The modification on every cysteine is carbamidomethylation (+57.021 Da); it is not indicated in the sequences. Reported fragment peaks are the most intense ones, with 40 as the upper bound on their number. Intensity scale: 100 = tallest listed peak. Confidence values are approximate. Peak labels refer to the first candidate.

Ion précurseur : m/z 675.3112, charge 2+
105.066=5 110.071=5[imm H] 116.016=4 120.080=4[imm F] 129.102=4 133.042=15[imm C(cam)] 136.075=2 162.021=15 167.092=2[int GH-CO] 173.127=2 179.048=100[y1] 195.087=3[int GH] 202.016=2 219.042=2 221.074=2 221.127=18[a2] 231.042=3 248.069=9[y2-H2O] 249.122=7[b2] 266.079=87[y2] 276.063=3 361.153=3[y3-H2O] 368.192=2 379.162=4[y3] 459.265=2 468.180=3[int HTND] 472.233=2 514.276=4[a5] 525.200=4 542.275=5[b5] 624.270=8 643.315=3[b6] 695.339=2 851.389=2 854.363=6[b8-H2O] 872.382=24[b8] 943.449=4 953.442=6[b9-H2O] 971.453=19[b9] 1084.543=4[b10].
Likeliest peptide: TFVGHTNDVLSC
Confidence in the match: high, 99%
Calculated monoisotopic mass: 1348.6082 Da
Intensity explained: 83%
Cleavages seen: 7 of 11
Protein: Small ribosomal subunit protein RACK1 (DASC09_035280, A0AAV5QN41)
Location: 102-113
Neutral mass: 1348.608 Da
Specificity: one end was not made by the enzyme
Order taken from the database: T1-F2, V3-H5, N7-D8

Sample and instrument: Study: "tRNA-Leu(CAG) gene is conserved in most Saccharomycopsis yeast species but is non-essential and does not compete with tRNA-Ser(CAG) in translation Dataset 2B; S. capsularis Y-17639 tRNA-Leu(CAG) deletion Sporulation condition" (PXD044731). The origin of the sample is Saccharomycopsis capsularis. Conditions of this sample: strain: NRRL Y-17639; genotype: tRNA-Leu(CAG) deletion; material: cells; treatment: sporulation condition; medium: YM agar; time: 24 days at 25 °C. The peptides come from proteins digested with trypsin. Source instrument: Q Exactive. Charge deconvolution was applied to those fragments whose charge was readable.